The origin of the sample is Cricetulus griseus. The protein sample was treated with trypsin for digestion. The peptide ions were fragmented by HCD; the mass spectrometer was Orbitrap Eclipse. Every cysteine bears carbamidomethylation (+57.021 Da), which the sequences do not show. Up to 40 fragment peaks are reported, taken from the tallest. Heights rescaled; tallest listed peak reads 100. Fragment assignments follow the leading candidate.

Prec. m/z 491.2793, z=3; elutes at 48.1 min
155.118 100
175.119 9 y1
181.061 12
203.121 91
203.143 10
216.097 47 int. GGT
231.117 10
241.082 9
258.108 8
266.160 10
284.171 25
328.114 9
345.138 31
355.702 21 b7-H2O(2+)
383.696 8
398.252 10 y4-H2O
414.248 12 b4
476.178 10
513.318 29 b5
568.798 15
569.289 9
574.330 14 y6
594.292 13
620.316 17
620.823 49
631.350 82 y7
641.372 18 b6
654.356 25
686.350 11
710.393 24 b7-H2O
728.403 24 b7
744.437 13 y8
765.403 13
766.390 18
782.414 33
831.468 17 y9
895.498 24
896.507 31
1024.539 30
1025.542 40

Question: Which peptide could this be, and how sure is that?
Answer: RVASVQSLGGTGALR
Reliability: 0.99
Likely co-fragmented peptide: VMSQEIQEQLHK, charge 3, m/z 490.58; its peaks: 231.12 (b2), 284.17 (y2), 654.36 (y5), 782.41 (y6), 895.50 (y7), 1024.54 (y8)